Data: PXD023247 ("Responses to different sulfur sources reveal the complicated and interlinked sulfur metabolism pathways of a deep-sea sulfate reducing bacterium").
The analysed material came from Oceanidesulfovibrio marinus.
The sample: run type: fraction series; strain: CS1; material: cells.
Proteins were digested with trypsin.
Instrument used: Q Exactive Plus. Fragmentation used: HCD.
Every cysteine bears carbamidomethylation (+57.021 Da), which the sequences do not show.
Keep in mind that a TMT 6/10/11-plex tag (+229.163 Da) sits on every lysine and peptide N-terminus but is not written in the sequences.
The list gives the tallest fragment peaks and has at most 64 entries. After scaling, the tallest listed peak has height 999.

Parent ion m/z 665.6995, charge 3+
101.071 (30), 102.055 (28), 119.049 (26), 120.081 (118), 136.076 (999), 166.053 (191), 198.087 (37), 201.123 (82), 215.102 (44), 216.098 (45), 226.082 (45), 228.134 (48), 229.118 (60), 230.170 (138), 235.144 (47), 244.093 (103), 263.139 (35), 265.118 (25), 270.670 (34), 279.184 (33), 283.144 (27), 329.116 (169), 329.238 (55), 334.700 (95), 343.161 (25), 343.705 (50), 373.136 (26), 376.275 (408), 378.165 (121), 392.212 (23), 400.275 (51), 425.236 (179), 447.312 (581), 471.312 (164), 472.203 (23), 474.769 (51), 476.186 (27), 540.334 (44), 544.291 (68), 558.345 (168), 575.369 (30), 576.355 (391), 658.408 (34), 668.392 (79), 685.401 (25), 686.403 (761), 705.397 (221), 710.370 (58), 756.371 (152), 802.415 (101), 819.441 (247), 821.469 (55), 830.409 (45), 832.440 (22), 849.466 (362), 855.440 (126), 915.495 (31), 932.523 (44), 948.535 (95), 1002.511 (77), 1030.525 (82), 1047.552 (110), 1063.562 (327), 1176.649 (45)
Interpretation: VAASQYVDLNEEAK
Confidence in the match: very strong
Mods: only the fixed ones | Molecular formula: C82[13C]8H145N19[15N]2O29 | Monoisotopic mass: 1994.0726 Da | Error: +2.0 ppm | Bond coverage: 13 of 13 | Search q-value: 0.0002 | Protein match: CoB--CoM heterodisulfide reductase iron-sulfur subunit A family protein (DQK91_00235, A0A6P1ZKR0) | Protein positions: 159-172 | Taxon: Oceanidesulfovibrio marinus | Observed mass: 1994.077 Da | Residues the ladder does not order: none
Fragment ions: y1+ +K 376.275 | y2+ +A 447.312 | y3+ +E 576.355 | y4+ +E 705.397 | y5+ +N 819.441 | y6+ +L 932.523 | y7+ +D 1047.552 | b1+ +V 329.238 | b2+ +A 400.275 | b3+ +A 471.312 | b4+ +S 558.345 | b5+ +Q 686.403 | b6+ +Y 849.466 | b7+ +V 948.535 | b8+ +D 1063.562 | b9+ +L 1176.649 | y5-NH3+ 802.415 | y6-NH3+ 915.495 | y7-NH3+ 1030.525 | y10-H2O++ 710.370 | b4-H2O+ 540.334 | b5-H2O+ 668.392 | b6-NH3+ 832.440 | a5+ 658.408 | a6+ 821.469 | int. SQ-H2O 198.087 | int. DL-CO 201.123 | int. VD 215.102 | int. SQ 216.098 | int. NE-H2O 226.082 | int. LN 228.134 | int. DL 229.118 | int. YV-CO 235.144 | int. NE 244.093 | int. YV 263.139 | int. DLN 343.161 | int. NEE 373.136 | int. YVD 378.165 | int. DLNE 472.203 | imm. Q 101.071 | imm. E 102.055 | imm. Y 136.076 | whole tag 230.170